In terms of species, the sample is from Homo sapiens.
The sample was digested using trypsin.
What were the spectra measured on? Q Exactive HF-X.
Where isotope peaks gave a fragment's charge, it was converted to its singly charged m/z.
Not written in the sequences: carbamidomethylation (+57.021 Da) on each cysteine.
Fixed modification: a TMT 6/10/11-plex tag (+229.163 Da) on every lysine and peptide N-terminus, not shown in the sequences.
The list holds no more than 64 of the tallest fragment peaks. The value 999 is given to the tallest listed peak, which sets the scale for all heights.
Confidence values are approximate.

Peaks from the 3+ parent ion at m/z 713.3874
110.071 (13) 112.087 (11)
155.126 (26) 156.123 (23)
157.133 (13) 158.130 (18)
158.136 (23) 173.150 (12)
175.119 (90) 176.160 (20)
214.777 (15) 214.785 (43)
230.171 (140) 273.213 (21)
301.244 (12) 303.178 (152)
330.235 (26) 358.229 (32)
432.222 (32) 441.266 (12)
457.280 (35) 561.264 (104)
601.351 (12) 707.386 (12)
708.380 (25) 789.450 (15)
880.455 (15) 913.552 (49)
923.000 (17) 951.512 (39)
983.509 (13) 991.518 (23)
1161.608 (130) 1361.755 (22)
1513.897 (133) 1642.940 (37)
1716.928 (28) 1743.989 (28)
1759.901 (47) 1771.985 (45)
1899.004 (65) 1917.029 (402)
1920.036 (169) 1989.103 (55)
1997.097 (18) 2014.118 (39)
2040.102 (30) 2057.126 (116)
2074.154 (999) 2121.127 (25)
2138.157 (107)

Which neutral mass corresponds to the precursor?
From (m/z − 1.00728) × 3 we get 2137.140 Da.

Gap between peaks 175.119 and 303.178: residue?
Delta = 128.059; match: glutamine (Q) (residue mass 128.059).

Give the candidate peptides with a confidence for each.
QM(ox)KDKQDEEQR (0.99)

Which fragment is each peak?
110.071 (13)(?) 112.087 (11)(imm(R-NH3))
155.126 (26)(?) 156.123 (23)(?)
157.133 (13)(?) 158.130 (18)(?)
158.136 (23)(?) 173.150 (12)(?)
175.119 (90)(y1) 176.160 (20)(?)
214.777 (15)(?) 214.785 (43)(?)
230.171 (140)(tag ion) 273.213 (21)(?)
301.244 (12)(?) 303.178 (152)(y2)
330.235 (26)(a1) 358.229 (32)(b1)
432.222 (32)(y3) 441.266 (12)(b2-CH4SO)
457.280 (35)(?) 561.264 (104)(y4)
601.351 (12)(?) 707.386 (12)(precursor-H2O^3+)
708.380 (25)(?) 789.450 (15)(b7^2+)
880.455 (15)(?) 913.552 (49)(b4-CH4SO)
923.000 (17)(?) 951.512 (39)(?)
983.509 (13)(?) 991.518 (23)(?)
1161.608 (130)(y7) 1361.755 (22)(?)
1513.897 (133)(b7-CH4SO) 1642.940 (37)(b8-CH4SO)
1716.928 (28)(y10-CH4SO) 1743.989 (28)(?)
1759.901 (47)(?) 1771.985 (45)(b9-CH4SO)
1899.004 (65)(?) 1917.029 (402)(?)
1920.036 (169)(?) 1989.103 (55)(?)
1997.097 (18)(?) 2014.118 (39)(?)
2040.102 (30)(?) 2057.126 (116)(?)
2074.154 (999)(?) 2121.127 (25)(?)
2138.157 (107)(precursor)